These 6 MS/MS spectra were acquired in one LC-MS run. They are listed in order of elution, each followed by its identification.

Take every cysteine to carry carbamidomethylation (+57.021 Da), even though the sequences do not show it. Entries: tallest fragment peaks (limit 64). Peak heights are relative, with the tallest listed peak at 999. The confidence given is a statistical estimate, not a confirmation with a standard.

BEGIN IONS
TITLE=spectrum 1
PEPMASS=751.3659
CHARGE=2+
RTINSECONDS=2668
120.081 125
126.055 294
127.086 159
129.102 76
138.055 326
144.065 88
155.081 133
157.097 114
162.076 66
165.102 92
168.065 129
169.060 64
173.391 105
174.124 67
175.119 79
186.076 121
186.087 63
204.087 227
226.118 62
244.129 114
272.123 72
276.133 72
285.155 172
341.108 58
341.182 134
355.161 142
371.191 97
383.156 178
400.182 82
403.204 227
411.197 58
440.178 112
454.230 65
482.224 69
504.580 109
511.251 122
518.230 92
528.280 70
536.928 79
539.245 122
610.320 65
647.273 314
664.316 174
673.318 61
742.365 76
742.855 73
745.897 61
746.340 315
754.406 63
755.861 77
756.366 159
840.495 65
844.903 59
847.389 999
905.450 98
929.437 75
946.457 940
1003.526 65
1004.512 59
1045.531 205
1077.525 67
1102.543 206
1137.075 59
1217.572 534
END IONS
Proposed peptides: {"VGQDGVVTVEDNNR": "firm"}
Modified residues: none
Order taken from the database: V1-G2
Marked peaks: a2 = 129.102; b2 = 157.097; y1 = 175.119; GQ internal = 186.087; DGV internal = 272.123; b3 = 285.155; DGVV internal = 371.191; b4-NH3 = 383.156; b4 = 400.182; y3 = 403.204; b5-NH3 = 440.178; y4 = 518.230; b6-NH3 = 539.245; y5 = 647.273; y12-H2O++ = 664.316; y12++ = 673.318; precursor-H2O++ = 742.365; precursor-NH3++ = 742.855; y6 = 746.340; y7 = 847.389; y8-NH3 = 929.437; y8 = 946.457; y9 = 1045.531; y10 = 1102.543; y11 = 1217.572

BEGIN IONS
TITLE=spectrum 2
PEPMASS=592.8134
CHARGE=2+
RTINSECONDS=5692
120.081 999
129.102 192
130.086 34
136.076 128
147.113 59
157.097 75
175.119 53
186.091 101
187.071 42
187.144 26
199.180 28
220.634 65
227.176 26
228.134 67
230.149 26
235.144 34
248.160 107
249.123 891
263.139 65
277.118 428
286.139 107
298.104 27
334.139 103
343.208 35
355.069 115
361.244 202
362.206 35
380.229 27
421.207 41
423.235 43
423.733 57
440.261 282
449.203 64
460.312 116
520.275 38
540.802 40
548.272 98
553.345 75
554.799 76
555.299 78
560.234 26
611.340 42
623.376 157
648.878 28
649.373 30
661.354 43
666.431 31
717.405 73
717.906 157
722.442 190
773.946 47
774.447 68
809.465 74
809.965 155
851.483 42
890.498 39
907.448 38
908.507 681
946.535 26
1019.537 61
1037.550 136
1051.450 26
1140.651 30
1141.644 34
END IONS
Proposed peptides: {"FEGEVYVLTK": "firm"}
Modified residues: none
Order taken from the database: none
Marked peaks: Imm-F = 120.081; y1-H2O = 129.102; y1-NH3 = 130.086; Imm-Y = 136.076; y1 = 147.113; EG internal = 187.071; y2-H2O = 230.149; VY-CO internal = 235.144; y2 = 248.160; a2 = 249.123; VY internal = 263.139; b2 = 277.118; GEV internal = 286.139; b3 = 334.139; y3 = 361.244; VYV internal = 362.206; GEVY internal = 449.203; y4 = 460.312; y5 = 623.376; y6 = 722.442; y7 = 851.483; y8-H2O = 890.498; y8 = 908.507; y9-H2O = 1019.537; y9 = 1037.550
Probable second peptide in the scan: GVALHRPDVYLLPPAR/3 at m/z 592.01, with b2 = 157.097; y1 = 175.119; b3 = 228.134; y3 = 343.208; y4 = 440.261; y5 = 553.345; y6 = 666.431

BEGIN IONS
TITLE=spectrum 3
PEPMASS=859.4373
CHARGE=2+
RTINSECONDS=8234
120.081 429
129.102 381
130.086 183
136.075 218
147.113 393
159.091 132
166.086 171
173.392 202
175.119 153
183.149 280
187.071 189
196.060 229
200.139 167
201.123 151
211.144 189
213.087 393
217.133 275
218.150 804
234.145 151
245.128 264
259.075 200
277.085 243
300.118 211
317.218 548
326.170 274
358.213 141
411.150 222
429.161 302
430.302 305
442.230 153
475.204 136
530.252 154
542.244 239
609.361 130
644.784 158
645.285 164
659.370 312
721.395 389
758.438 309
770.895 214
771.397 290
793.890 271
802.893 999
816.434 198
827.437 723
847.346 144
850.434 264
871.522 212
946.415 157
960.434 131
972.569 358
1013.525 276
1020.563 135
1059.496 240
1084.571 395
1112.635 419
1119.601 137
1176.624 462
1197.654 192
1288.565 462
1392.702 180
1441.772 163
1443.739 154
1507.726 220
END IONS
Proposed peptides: {"LPDSEGM(ox)TLVNDIVAK": "firm"}
Modified residues: oxidation on M7
Order taken from the database: S4-E5, N11-D12
Marked peaks: y1-H2O = 129.102; y1-NH3 = 130.086; y1 = 147.113; a2 = 183.149; EG internal = 187.071; y2-H2O = 200.139; y2-NH3 = 201.123; b2 = 211.144; PD internal = 213.087; y2 = 218.150; PDS internal = 300.118; y3 = 317.218; b3 = 326.170; PDSE internal = 429.161; y4 = 430.302; LVND internal = 442.230; b5 = 542.244; y6 = 659.370; y7 = 758.438; y15-CH4SO++ = 770.895; y15-CH4SO++ isotope = 771.397; y15-H2O++ = 793.890; y15++ = 802.893; precursor-CH4SO++ = 827.437; b8 = 847.346; precursor-H2O++ = 850.434; y8 = 871.522; b9 = 960.434; y9 = 972.569; b10 = 1059.496; y11-CH4SO = 1112.635; y10 = 1119.601; y11 = 1176.624; b12 = 1288.565; y13 = 1392.702; y14 = 1507.726

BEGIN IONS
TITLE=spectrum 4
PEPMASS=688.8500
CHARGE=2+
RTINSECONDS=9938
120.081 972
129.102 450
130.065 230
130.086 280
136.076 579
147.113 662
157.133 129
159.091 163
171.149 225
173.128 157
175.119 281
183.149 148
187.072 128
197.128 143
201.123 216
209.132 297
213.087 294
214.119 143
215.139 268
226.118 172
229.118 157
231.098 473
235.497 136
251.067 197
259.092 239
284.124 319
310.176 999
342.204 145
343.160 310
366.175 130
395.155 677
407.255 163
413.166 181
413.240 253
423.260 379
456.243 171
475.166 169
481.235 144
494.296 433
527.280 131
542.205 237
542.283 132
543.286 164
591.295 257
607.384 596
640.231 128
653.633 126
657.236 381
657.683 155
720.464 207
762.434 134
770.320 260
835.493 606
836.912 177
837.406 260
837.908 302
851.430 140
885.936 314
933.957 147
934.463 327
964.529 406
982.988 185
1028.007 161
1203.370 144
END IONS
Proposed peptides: {"(pyro)-QATEEDILAIYK": "firm"}
Modified residues: cyclisation to pyroglutamate on the N-terminus
Order taken from the database: Q1-T3
Marked peaks: y1-H2O = 129.102; y1-NH3 = 130.086; Imm-Y = 136.076; y1 = 147.113; DI-CO internal = 201.123; TE-H2O internal = 213.087; DI internal = 229.118; TE internal = 231.098; EE internal = 259.092; b3 = 284.124; y2 = 310.176; DIL internal = 342.204; b4-H2O = 395.155; b4 = 413.166; DILA internal = 413.240; y3 = 423.260; TEED internal = 475.166; y4 = 494.296; b5 = 542.205; y5 = 607.384; b6 = 657.236; y6 = 720.464; b7 = 770.320; y7 = 835.493; y8 = 964.529

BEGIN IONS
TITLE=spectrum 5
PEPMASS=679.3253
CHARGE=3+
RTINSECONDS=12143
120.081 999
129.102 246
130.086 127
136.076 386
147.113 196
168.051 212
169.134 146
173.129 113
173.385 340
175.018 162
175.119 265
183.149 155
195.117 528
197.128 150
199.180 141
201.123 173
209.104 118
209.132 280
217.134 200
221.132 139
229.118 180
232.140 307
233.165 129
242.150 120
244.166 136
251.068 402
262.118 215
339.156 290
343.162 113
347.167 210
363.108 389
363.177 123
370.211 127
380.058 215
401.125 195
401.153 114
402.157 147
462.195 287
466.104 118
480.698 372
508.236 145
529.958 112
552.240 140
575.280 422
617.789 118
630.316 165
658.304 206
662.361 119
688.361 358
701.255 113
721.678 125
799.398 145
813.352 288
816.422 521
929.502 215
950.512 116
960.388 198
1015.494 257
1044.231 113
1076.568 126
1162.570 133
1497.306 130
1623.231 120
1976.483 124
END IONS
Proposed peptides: {"AHEDVFNM(ox)FLQILDDGR": "firm"}
Modified residues: oxidation on M8
Order taken from the database: A1-H2, E3-V5, F6-N7
Marked peaks: Imm-F = 120.081; y1 = 175.119; b2 = 209.104; y2 = 232.140; y3 = 347.167; y4 = 462.195; b8++ = 480.698; b5 = 552.240; y5 = 575.280; y6 = 688.361; y7-NH3 = 799.398; b7 = 813.352; y7 = 816.422; y8 = 929.502; b8 = 960.388; y9 = 1076.568

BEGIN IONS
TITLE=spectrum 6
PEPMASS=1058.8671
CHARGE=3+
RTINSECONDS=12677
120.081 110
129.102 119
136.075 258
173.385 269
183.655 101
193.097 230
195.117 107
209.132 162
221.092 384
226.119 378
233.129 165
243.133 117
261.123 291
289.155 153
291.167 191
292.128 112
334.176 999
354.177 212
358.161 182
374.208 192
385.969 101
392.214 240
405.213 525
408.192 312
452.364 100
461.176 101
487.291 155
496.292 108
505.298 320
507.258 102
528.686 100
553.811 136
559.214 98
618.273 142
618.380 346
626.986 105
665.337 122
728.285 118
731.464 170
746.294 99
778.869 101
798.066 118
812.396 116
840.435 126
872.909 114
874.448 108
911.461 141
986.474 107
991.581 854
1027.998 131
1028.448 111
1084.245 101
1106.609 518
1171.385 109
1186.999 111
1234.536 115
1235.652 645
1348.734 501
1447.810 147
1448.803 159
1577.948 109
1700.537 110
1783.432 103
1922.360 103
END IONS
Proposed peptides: {"GYIAPYFVTNADDQTAVLEDPYILLTSGK": "firm"}
Modified residues: none
Order taken from the database: G1-Y2, P5-F7, T9-A16, P21-Y22, S27-K29
Marked peaks: Imm-F = 120.081; y1-H2O = 129.102; Imm-Y = 136.075; a2 = 193.097; b2 = 221.092; PY-CO internal = 233.129; LE internal = 243.133; PY internal = 261.123; y3 = 291.167; b3 = 334.176; LED internal = 358.161; y4-H2O = 374.208; y4 = 392.214; b4 = 405.213; PYF internal = 408.192; y5-H2O = 487.291; y9++ = 496.292; y5 = 505.298; PYFV internal = 507.258; y10++ = 553.811; y6 = 618.380; y7 = 731.464; b7 = 812.396; b8 = 911.461; y9 = 991.581; y10 = 1106.609; y11 = 1235.652; y12 = 1348.734; y13 = 1447.810; y13 isotope = 1448.803

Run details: Conditions of this sample: organism: human gut microbiota; material: fecal microbes (stool). Digestion of the proteins employed trypsin. Instrument: Orbitrap Fusion (fragmentation by HCD).